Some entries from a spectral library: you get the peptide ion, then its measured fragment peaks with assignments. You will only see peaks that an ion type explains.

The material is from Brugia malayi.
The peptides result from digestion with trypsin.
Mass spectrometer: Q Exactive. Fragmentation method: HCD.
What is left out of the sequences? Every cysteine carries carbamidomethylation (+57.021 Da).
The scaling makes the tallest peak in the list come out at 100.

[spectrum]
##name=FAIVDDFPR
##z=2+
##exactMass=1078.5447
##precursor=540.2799
No.;m/z;Intensity;Ion
1;112.0867;3;immonium R-NH3
2;120.0805;100;immonium F
3;157.1329;5;AI-CO internal
4;158.0917;7;y1-NH3
5;175.1183;17;y1
6;185.1277;5;AI internal
7;185.1643;12;IV-CO internal
8;187.1072;2;VD-CO internal
9;191.1172;28;a2
10;213.1588;5;IV internal
11;215.1017;3;VD internal
12;219.1119;26;b2
13;255.1441;20;y2-NH3
14;272.1710;7;y2
15;330.1291;3;VDD internal
16;332.1947;4;b3
17;402.2116;3;y3-NH3
18;419.2383;25;y3
19;534.2651;14;y4
20;649.2919;18;y5
21;748.3589;31;y6
22;861.4427;19;y7
23;932.4794;5;y8
Reliability: 99%

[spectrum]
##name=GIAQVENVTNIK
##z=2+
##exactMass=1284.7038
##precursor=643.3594
No.;m/z;Intensity;Ion
1;101.0709;11;immonium Q
2;102.0549;5;immonium E
3;129.1019;13;y1-H2O
4;130.0859;13;y1-NH3
5;143.1174;100;a2
6;147.1122;19;y1
7;171.1121;51;b2
8;183.1121;19;VT-H2O internal
9;186.1230;8;NV-CO internal
10;200.1022;47;AQ internal
11;200.1385;16;QV-CO internal
12;201.1225;6;VT internal
13;211.1069;6;VE-H2O internal
14;214.1178;7;NV internal
15;216.0970;20;TN internal
16;226.0812;10;EN-H2O internal
17;228.1332;7;QV internal
18;229.1174;8;VE internal
19;242.1489;18;b3
20;244.0917;14;EN internal
21;260.1956;13;y2
22;297.1544;13;NVT-H2O internal
23;299.1699;7;AQV internal
24;315.1649;5;NVT internal
25;325.1492;6;VEN-H2O internal
26;343.1597;11;VEN internal
27;357.2116;7;y3-NH3
28;370.2071;6;b4
29;374.2381;14;y3
30;441.2797;4;a5
31;452.2469;4;b5-NH3
32;458.2579;4;y4-NH3
33;469.2750;6;b5
34;475.2855;27;y4
35;513.7805;10;y9-H2O++
36;549.7920;5;y10-NH3++
37;558.3046;7;y10++
38;574.3535;7;y5
39;688.3956;17;y6
40;817.4377;47;y7
41;916.5060;45;y8
42;1027.5370;6;y9-NH3
43;1044.5645;9;y9
44;1115.6022;10;y10
Reliability: 99%

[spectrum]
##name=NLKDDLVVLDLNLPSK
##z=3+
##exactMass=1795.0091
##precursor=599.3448
No.;m/z;Intensity;Ion
1;129.1019;83;y1-H2O
2;130.0858;31;y1-NH3
3;147.1122;40;y1
4;157.0964;13;y3-H2O++
5;200.1390;32;a2
6;216.1333;17;y2-H2O
7;228.1334;43;b2
8;234.1439;27;y2
9;280.1644;15;LPS-H2O internal
10;298.1750;9;LPS internal
11;313.1862;12;y3-H2O
12;328.1851;13;DLV internal
13;331.1962;100;y3
14;341.2175;9;LNL internal
15;343.1595;20;DLN internal
16;344.1442;13;DDL internal
17;444.2793;19;y4
18;456.2431;16;LDLN internal
19;472.2381;13;LKDD internal
20;558.3213;17;y5
21;671.4109;24;y6
22;699.3647;38;b6
23;786.4327;53;y7
24;798.4323;66;b7
25;897.5007;23;b8
26;899.5148;38;y8
27;998.5845;11;y9
Reliability: 99%

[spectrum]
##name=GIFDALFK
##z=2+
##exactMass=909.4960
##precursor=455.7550
No.;m/z;Intensity;Ion
1;120.0801;45;immonium F
2;129.1015;12;y1-H2O
3;143.1170;100;a2
4;147.1118;11;y1
5;171.1116;12;b2
6;185.1263;2;AL internal
7;187.0700;3;DA internal
8;235.1062;9;FD-CO internal
9;263.1009;24;FD internal
10;294.1789;18;y2
11;300.1522;3;DAL internal
12;334.1376;17;FDA internal
13;370.7000;4;y6++
14;478.2998;13;y4
15;593.3268;8;y5
16;740.3941;35;y6
Reliability: 98%